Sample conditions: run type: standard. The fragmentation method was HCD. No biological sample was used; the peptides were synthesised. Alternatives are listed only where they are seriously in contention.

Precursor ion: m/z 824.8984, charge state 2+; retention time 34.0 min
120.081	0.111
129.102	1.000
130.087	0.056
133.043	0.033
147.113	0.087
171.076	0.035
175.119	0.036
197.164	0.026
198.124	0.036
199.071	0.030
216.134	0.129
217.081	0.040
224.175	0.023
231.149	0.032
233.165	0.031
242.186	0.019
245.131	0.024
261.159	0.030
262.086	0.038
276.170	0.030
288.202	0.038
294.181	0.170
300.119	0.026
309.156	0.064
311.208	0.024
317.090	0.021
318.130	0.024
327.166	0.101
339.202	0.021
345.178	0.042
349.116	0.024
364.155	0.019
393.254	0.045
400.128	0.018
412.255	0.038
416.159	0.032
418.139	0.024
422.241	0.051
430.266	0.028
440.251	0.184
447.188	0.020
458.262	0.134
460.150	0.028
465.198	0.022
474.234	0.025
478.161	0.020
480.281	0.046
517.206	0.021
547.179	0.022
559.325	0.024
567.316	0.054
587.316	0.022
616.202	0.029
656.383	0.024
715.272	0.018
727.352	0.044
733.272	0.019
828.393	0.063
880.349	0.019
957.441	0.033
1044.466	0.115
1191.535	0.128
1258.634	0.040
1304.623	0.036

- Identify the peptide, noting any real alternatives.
  ESKIFSETC(cam)SSVFK
Certainty: near certain

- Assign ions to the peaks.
  120.081 [imm F], 129.102 [y1-H2O+], 130.087 [y1-NH3+], 133.043 [imm C(cam)], 147.113 [y1+], 198.124 [int. SK-H2O], 199.071 [b2-H2O+], 216.134 [int. SK], 217.081 [b2+], 233.165 [int. IF-CO], 242.186 [int. KI], 261.159 [int. IF], 262.086 [int. TC(cam)], 276.170 [y2-H2O+], 294.181 [y2+], 300.119 [int. SET-H2O], 318.130 [int. SET], 327.166 [b3-H2O+], 345.178 [b3+], 349.116 [int. TC(cam)S], 393.254 [y3+], 430.266 [a4+], 440.251 [b4-H2O+], 458.262 [b4+], 465.198 [int. FSET], 478.161 [int. SETC(cam)], 480.281 [y4+], 567.316 [y5+], 587.316 [b5-H2O+], 727.352 [y6+], 828.393 [y7+], 957.441 [y8+], 1044.466 [y9+], 1191.535 [y10+], 1304.623 [y11+]

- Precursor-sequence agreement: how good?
  Compared with the calculated m/z (824.8980), the error amounts to +0.5 ppm.

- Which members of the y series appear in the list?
  y1, y2, y3, y4, y5, y6, y7, y8, y9, y10 and y11.

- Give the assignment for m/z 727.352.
  The identity of the m/z 727.352 peak is y6+: the last 6 residues (CSSVFK), charge 1+.